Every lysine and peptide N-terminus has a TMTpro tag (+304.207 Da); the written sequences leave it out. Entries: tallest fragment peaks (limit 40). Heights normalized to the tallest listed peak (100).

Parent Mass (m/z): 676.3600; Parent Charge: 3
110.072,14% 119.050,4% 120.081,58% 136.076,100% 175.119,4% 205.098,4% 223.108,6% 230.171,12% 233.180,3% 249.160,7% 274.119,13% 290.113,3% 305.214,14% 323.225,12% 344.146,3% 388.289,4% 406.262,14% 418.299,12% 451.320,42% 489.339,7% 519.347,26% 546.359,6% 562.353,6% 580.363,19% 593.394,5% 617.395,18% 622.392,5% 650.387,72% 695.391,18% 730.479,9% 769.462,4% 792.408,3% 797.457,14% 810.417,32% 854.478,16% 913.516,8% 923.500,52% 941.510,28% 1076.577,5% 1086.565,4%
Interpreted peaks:
451.320,y1 +K
580.363,y2 +E
695.391,y3 +D
810.417,y4 +D
923.500,y5 +L
1086.565,y6 +Y
406.262,b1 +T
519.347,b2 +L
650.387,b3 +M
797.457,b4 +F
854.478,b5 +G
941.510,b6 +S
562.353,y2-H2O
792.408,y4-H2O
622.392,a3
769.462,a4
913.516,a6
205.098,int. FG
344.146,int. LDD
120.081,imm. F
136.076,imm. Y
305.214,cleaved tag
Best candidate: TLMFGSYLDDEK
ID confidence: 99%
Molecular formula: C79[13C]14H145N15[15N]4O28S | Theoretical neutral mass: 2026.0578 Da | Matched intensity: 79% | Bonds covered: 11 of 11 | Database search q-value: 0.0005 | Source protein: Alpha-1-acid glycoprotein 2 (ORM2, P19652) | Residues: 127-138 | Taxon: Homo sapiens

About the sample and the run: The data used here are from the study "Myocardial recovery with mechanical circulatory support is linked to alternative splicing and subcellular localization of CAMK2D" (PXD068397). The sample was taken from Homo sapiens. The proteins were cleaved with trypsin. MS instrument: Q Exactive HF-X. The software merged each recognised isotope cluster into one peak at charge 1.